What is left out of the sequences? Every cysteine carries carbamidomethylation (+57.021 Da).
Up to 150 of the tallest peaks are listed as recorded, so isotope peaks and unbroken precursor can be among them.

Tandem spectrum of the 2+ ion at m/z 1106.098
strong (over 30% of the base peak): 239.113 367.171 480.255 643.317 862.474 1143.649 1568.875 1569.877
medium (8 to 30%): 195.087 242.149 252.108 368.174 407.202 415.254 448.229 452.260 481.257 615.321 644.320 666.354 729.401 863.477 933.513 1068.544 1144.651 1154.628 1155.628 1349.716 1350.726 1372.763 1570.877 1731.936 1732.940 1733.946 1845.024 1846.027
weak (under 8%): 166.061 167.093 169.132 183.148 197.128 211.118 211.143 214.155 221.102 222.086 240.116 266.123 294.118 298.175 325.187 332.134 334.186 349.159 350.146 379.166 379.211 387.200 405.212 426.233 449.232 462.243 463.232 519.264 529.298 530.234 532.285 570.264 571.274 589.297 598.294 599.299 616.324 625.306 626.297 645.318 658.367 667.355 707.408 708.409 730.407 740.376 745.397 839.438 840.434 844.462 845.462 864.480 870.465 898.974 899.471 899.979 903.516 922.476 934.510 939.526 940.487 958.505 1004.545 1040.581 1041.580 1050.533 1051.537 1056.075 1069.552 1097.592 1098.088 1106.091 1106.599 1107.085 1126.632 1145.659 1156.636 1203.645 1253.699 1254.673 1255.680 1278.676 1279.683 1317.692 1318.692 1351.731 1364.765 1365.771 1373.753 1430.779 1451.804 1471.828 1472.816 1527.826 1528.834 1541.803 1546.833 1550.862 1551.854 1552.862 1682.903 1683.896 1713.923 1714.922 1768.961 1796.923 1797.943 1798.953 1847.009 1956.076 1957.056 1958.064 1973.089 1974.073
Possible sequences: {"THQIYPVTQPLAPVHNPISV": "99%"}
PTMs: none
Matched intensity: 81%
Bonds covered: 13 of 19
Protein: Beta-casein (CSN2, P05814)
Protein positions: 207-226
Species: Homo sapiens
What each peak is: 415.254 (y4), 529.298 (y5 +N), 666.354 (y6 +H), 862.474 (y8 +PV), 933.513 (y9 +A), 1143.649 (y11 +PL), 1372.763 (y13 +TQ), 1471.828 (y14 +V), 1568.875 (y15 +P), 1731.936 (y16 +Y), 1845.024 (y17 +I), 1973.089 (y18 +Q), 239.113 (b2 +TH), 367.171 (b3 +Q), 480.255 (b4 +I), 643.317 (b5 +Y), 740.376 (b6 +P), 839.438 (b7 +V), 940.487 (b8 +T), 1068.544 (b9 +Q), 1278.676 (b11 +PL), 1349.716 (b12 +A), 1682.903 (b15 +PVH), 1796.923 (b16 +N), 898.974 (b16++), 844.462 (y8-H2O), 1126.632 (y11-NH3), 1253.699 (y12-H2O), 1254.673 (y12-NH3), 1550.862 (y15-H2O), 1551.854 (y15-NH3), 1713.923 (y16-H2O), 1714.922 (y16-NH3), 221.102 (b2-H2O), 349.159 (b3-H2O), 350.146 (b3-NH3), 462.243 (b4-H2O), 463.232 (b4-NH3), 625.306 (b5-H2O), 626.297 (b5-NH3), 922.476 (b8-H2O), 1050.533 (b9-H2O), 1527.826 (b14-H2O), 211.118 (a2), 452.260 (a4), 615.321 (a5), 1097.592 (precursor-NH3++), 1106.091 (precursor++), 169.132 (PV-CO internal), 183.148 (PL-CO internal), 197.128 (PV internal), 211.143 (PL internal), 214.155 (QI-CO internal), 242.149 (QI internal), 252.108 (HN internal), 266.123 (HQ internal), 298.175 (PVT internal), 325.187 (NPI internal), 334.186 (PVH internal), 405.212 (QIY internal), 426.233 (PVTQ internal), 448.229 (PVHN internal), 658.367 (PVHNPI internal), 240.116 (b2 isotope), 368.174 (b3 isotope), 449.232 (PVHN internal isotope), 481.257 (b4 isotope), 616.324 (a5 isotope), 644.320 (b5 isotope), 645.318 (b5 2nd isotope), 667.355 (y6 isotope), 845.462 (y8-H2O isotope), 863.477 (y8 isotope), 864.480 (y8 2nd isotope), 899.471 (b16++ isotope), 899.979 (b16++ 2nd isotope), 934.510 (y9 isotope), 1051.537 (b9-H2O isotope), 1069.552 (b9 isotope), 1098.088 (precursor-NH3++ isotope), 1106.599 (precursor++ isotope), 1144.651 (y11 isotope), 1145.659 (y11 2nd isotope), 1255.680 (y12-NH3 isotope), 1279.683 (b11 isotope), 1350.726 (b12 isotope), 1351.731 (b12 2nd isotope), 1528.834 (b14-H2O isotope), 1552.862 (y15-NH3 isotope), 1569.877 (y15 isotope), 1570.877 (y15 2nd isotope), 1683.896 (b15 isotope), 1732.940 (y16 isotope), 1733.946 (y16 2nd isotope), 1846.027 (y17 isotope)

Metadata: Species of origin: Homo sapiens. Fragmentation by HCD.